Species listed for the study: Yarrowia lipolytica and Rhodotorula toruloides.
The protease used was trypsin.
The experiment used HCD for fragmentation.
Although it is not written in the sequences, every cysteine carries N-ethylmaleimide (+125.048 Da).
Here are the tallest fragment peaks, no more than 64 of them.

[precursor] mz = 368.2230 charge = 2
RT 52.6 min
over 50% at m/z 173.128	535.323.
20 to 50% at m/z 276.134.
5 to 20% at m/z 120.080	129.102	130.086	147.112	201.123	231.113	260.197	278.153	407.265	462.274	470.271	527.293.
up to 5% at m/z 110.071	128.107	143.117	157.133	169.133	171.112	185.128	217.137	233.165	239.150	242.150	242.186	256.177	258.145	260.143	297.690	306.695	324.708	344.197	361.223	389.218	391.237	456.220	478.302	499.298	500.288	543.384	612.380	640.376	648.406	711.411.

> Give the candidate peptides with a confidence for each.
SLGAFLK [99%]

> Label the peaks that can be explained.
173.128 is a_2+ | 535.323 is y_5+ | 276.134 is int(GAF) | 120.080 is immonium F | 147.112 is y_1+ | 260.197 is y_2+ | 129.102 is y_1-H2O+ | 201.123 is b_2+ | 130.086 is y_1-NH3+ | 407.265 is y_3+ | 389.218 is int(LGAF) | 648.406 is y_6+ | 478.302 is y_4+ | 242.186 is y_2-H2O+ | 171.112 is int(LG) | 143.117 is int(LG-CO) | 258.145 is b_3+ | 242.150 is int(LGA) | 324.708 is y_6++

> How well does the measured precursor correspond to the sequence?
The deviation from the calculated m/z of 368.2236 is -1.7 ppm.

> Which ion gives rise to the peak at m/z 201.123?
The signal at m/z 201.123 corresponds to b_2+, namely the first 2 residues (SL), charge 1+.

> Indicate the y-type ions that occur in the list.
y1, y2, y3, y4, y5 and y6.

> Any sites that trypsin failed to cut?
None.